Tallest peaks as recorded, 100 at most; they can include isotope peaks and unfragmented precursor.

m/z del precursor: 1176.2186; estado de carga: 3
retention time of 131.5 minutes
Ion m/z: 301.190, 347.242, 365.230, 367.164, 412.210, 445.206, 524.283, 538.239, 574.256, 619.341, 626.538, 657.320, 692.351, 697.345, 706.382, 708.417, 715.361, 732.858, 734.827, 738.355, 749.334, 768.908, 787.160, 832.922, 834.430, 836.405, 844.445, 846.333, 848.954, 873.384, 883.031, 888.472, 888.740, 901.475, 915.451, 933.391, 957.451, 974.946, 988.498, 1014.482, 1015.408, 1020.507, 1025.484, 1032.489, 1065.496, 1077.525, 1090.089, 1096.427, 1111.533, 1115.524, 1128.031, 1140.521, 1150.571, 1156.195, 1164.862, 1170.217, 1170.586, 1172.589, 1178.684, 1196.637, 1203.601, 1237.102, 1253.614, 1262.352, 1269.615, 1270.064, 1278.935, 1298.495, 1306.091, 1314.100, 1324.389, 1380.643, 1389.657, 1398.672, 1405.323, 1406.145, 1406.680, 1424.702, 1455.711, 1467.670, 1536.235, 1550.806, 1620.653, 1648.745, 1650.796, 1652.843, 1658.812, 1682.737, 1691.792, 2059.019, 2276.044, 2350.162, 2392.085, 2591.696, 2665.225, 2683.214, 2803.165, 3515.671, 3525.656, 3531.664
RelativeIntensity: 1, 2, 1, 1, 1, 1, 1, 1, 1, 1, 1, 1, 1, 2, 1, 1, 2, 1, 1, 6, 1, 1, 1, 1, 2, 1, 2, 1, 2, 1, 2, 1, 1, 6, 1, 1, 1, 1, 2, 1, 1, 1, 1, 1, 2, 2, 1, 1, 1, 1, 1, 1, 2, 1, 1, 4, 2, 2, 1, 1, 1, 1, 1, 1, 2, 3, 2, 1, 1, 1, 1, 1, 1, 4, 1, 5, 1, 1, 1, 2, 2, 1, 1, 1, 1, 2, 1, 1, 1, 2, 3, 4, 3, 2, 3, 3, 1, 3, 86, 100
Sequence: ESKEQLPPM[Oxidation]SEDFLLDALSEDFSGPQNASSLK via the M+1 peak (0.50) / another sequence or form (0.50)
Fragment annotation: 619.34 y6, 844.45 y8, 901.48 y9, 988.50 y10, 1650.80 y16, 1406.15 y26++, 715.36 b6, 2276.04 b20, 697.35 b6-H2O, 1065.50 b19-NH3++, 1170.22 prec-NH3+++

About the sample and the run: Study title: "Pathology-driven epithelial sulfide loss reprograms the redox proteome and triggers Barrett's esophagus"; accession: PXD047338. Taxon: Homo sapiens. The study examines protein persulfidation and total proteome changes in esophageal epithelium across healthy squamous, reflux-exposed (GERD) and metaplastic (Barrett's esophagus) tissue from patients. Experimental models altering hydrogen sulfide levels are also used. Sample conditions: material: esophageal biopsy. The sample was digested using trypsin. Acquired on timsTOF Pro 2.